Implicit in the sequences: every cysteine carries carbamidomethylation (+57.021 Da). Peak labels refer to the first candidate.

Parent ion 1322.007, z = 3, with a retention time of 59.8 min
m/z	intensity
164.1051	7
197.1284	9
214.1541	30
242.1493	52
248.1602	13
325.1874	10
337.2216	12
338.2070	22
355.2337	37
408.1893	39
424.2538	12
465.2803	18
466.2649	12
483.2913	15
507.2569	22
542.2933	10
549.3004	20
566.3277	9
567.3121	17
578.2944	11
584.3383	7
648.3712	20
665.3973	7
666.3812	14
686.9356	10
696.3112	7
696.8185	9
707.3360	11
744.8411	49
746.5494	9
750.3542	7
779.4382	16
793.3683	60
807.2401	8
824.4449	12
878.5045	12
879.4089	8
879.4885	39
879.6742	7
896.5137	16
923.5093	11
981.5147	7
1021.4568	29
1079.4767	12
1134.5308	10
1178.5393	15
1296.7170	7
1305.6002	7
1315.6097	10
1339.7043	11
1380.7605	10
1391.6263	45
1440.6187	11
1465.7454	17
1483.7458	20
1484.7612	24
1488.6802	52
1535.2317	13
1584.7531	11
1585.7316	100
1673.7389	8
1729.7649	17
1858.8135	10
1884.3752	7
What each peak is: 1585.7316 [y14]; 793.3683 [y14²⁺]; 242.1493 [b2]; 1488.6802 [y13]; 744.8411 [y13²⁺]; 1391.6263 [y12]; 879.4885 [b8-NH3]; 408.1893 [y3]; 355.2337 [b3]; 214.1541 [a2]; 1021.4568 [y9]; 507.2569 [y4]; 338.2070 [b3-NH3]; 465.2803 [b4-H2O]; 567.3121 [b5-NH3]; 1729.7649 [y16]; 896.5137 [b8]; 779.4382 [b7-H2O]; 1178.5393 [y22-H2O²⁺]; 483.2913 [b4]; 666.3812 [b6-NH3]; 248.1602 [y2]; 424.2538 [internal-NVPI]; 878.5045 [b8-H2O]; 337.2216 [b3-H2O]; 466.2649 [b4-NH3]; 707.3360 [y6]; 578.2944 [y5]; 1858.8135 [y17]; 1315.6097 [y25²⁺]; 1134.5308 [y10]; 696.8185 [y12²⁺ iso1]; 566.3277 [b5-H2O]; 197.1284 [internal-VP]; 584.3383 [b5]; 665.3973 [b6-H2O]; 696.3112 [y12²⁺]
Call: QLLQTVNVPIIDGAKEVSSLEGSPPPCLGQEEAVCTK (0.99)
Molecular formula: C170H283N45O59S2 | Calculated monoisotopic mass: 3962.9969 Da | Cleavages seen: 18 of 36 | Source protein: A-kinase anchor protein 12 (AKAP12, Q02952) | Protein positions: 1373-1409 | Residues the ladder does not order: Q1-L2, V6-V8, P9-D12, G13-L20, G22-S23, P26-C27, G29-E31, T36-K37

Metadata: The sample comes from Homo sapiens. Sample conditions: clinical group: histologically normal; time: fetal; material: testis; extract: basic reversed-phase peptide fractionation; method: basic reversed-phase fractionation, LTQ Orbitrap Elite; fraction: 26. enzyme=trypsin. Fragmentation type: HCD.